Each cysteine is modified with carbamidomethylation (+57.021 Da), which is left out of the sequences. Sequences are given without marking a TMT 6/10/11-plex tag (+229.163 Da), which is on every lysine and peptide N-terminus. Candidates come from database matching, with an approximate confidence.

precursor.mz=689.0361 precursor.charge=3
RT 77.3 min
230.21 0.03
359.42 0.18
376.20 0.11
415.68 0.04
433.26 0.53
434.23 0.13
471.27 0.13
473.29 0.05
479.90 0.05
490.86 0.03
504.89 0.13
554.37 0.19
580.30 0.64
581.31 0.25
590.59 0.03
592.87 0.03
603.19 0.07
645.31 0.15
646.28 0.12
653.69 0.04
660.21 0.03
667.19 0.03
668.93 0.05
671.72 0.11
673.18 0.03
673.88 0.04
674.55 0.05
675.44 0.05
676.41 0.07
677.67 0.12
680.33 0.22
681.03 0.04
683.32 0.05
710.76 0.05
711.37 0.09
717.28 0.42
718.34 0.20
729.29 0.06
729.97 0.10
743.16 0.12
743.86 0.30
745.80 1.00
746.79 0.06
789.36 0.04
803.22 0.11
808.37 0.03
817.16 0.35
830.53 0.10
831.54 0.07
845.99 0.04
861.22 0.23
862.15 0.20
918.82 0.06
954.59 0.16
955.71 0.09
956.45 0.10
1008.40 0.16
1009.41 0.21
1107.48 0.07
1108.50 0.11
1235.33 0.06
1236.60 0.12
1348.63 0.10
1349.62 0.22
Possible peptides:
  NWDSEFVQLHFGK [0.99]
Modifications: only the fixed ones
Chemical formula: C91[13C]8H143N21[15N]2O25
Calculated monoisotopic mass: 2064.0835 Da
Matched intensity: 51%
Backbone bonds with an ion: 9 of 12
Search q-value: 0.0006
Taxon: Mus musculus
Precursor neutral mass: 2064.086 Da
Peptide ends: one end was not made by the enzyme
Peaks accounted for:
230.21 0.03 (n/a)
359.42 0.18 (y4++)
376.20 0.11 (y1+)
415.68 0.04 (y5++)
433.26 0.53 (y2+)
434.23 0.13 (y2+ isotope)
471.27 0.13 (n/a)
473.29 0.05 (n/a)
479.90 0.05 (y6++)
490.86 0.03 (n/a)
504.89 0.13 (b6++)
554.37 0.19 (b7++)
580.30 0.64 (y3+)
581.31 0.25 (y3+ isotope)
590.59 0.03 (n/a)
592.87 0.03 (n/a)
603.19 0.07 (n/a)
645.31 0.15 (b3+)
646.28 0.12 (n/a)
653.69 0.04 (n/a)
660.21 0.03 (n/a)
667.19 0.03 (y9++)
668.93 0.05 (n/a)
671.72 0.11 (n/a)
673.18 0.03 (n/a)
673.88 0.04 (n/a)
674.55 0.05 (n/a)
675.44 0.05 (n/a)
676.41 0.07 (n/a)
677.67 0.12 (n/a)
680.33 0.22 (n/a)
681.03 0.04 (n/a)
683.32 0.05 (n/a)
710.76 0.05 (n/a)
711.37 0.09 (y10++)
717.28 0.42 (y4+)
718.34 0.20 (y4+ isotope)
729.29 0.06 (n/a)
729.97 0.10 (n/a)
743.16 0.12 (n/a)
743.86 0.30 (b10++)
745.80 1.00 (n/a)
746.79 0.06 (n/a)
789.36 0.04 (n/a)
803.22 0.11 (n/a)
808.37 0.03 (n/a)
817.16 0.35 (b11++)
830.53 0.10 (y5+)
831.54 0.07 (y5+ isotope)
845.99 0.04 (n/a)
861.22 0.23 (b5+ or y12++)
862.15 0.20 (n/a)
918.82 0.06 (n/a)
954.59 0.16 (n/a)
955.71 0.09 (n/a)
956.45 0.10 (n/a)
1008.40 0.16 (b6+)
1009.41 0.21 (n/a)
1107.48 0.07 (b7+)
1108.50 0.11 (n/a)
1235.33 0.06 (n/a)
1236.60 0.12 (n/a)
1348.63 0.10 (b9+)
1349.62 0.22 (n/a)

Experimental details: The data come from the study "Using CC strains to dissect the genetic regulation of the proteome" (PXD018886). The sample material stems from Mus musculus. Enzymatic digestion was performed using trypsin. Spectra were recorded on Orbitrap Fusion Lumos using CID fragmentation. Fragment tolerance: 0.5 m/z.